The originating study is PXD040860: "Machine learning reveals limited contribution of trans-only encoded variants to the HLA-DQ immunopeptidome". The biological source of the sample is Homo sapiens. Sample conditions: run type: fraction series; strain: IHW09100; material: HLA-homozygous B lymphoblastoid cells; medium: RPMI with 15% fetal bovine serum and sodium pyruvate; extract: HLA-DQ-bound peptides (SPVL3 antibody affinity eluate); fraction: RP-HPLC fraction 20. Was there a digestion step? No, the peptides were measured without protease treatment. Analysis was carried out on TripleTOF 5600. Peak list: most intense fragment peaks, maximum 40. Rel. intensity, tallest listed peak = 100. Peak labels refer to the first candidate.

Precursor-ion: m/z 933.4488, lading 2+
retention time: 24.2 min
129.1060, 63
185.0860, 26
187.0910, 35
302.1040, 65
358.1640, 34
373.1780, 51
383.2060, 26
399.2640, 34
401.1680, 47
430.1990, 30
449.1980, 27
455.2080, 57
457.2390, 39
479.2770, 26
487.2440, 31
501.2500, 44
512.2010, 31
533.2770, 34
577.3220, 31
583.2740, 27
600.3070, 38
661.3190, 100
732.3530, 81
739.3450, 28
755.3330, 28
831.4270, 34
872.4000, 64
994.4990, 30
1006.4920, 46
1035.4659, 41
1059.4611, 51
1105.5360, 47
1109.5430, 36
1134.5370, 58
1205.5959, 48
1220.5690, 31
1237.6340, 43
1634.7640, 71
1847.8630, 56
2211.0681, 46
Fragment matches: 661.3190: y6, 732.3530: y7, 1634.7640: b15, 302.1040: GED internal, 872.4000: b8, 1134.5370: b10, 373.1780: a4, 1205.5959: b11, 401.1680: b4, 1237.6340: y11, 1035.4659: b9, 457.2390: LDEV internal, 1109.5430: y10, 831.4270: y8, 358.1640: LDE internal, 1220.5690: y11-NH3, 512.2010: b5-H2O, 994.4990: y9, 430.1990: KGED internal
Candidates, best first: {"GDLDEVKDYVAKGEDVN": "99%"}
Formula: C79H124N20O32
Mass error: +7.5 ppm
Bond coverage: 8 of 16
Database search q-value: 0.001
Protein's organism: Homo sapiens
Order not shown by the fragments: G1-D4, E5-V6, K12-D15, V16-N17